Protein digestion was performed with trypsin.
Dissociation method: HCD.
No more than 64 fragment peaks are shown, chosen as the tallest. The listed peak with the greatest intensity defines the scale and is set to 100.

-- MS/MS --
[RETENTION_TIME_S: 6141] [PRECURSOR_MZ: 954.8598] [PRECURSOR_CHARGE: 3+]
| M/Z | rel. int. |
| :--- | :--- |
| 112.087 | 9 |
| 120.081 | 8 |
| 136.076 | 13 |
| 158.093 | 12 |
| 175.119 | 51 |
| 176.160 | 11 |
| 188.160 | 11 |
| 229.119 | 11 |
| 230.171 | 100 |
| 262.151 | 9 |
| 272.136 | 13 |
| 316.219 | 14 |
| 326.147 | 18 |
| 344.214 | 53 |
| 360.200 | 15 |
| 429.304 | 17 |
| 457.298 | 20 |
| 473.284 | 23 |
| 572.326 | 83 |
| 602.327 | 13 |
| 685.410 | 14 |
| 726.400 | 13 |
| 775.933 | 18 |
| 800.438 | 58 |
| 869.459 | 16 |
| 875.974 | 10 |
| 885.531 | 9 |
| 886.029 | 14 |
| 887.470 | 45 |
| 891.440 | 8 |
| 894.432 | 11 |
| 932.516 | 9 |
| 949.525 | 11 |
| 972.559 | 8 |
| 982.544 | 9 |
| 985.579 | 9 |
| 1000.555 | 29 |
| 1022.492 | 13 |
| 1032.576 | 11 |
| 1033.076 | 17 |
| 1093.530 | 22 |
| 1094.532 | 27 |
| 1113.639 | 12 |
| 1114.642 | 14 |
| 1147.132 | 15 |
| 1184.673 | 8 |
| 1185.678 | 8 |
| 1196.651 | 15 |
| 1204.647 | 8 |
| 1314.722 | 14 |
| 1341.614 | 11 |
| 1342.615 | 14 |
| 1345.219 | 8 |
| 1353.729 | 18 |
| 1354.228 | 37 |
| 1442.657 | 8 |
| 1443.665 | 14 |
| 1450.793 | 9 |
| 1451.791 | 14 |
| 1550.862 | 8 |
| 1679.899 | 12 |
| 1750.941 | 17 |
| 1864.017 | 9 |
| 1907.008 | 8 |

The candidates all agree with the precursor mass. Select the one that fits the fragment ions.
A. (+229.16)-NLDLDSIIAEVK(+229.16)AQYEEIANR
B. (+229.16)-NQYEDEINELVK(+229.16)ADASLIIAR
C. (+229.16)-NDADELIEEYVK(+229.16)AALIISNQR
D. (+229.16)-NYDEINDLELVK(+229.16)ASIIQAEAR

Option A: (+229.16)-NLDLDSIIAEVK(+229.16)AQYEEIANR. Counting the matched b and y ions gives 18 for A, 3 for B, 3 for C and 3 for D.

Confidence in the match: 0.99
Ions assigned: 112.09 (imm. R-NH3) | 136.08 (imm. Y) | 158.09 (y1-NH3) | 175.12 (y1) | 229.12 (int LD) | 230.17 (tag ion) | 272.14 (y2-NH3) | 316.22 (a1) | 344.21 (b1) | 360.20 (y3) | 429.30 (a2) | 457.30 (b2) | 473.28 (y4) | 572.33 (b3) | 602.33 (y5) | 685.41 (b4) | 800.44 (b5) | 869.46 (b6-H2O) | 885.53 (b12^2) | 886.03 (b12^2 13C) | 887.47 (b6) | 894.43 (y7) | 972.56 (a7) | 982.54 (b7-H2O) | 1000.56 (b7) | 1022.49 (y8) | 1093.53 (y9) | 1094.53 (y9 13C) | 1113.64 (b8) | 1114.64 (b8 13C) | 1184.67 (b9) | 1185.68 (b9 13C) | 1450.79 (y10) | 1451.79 (y10 13C)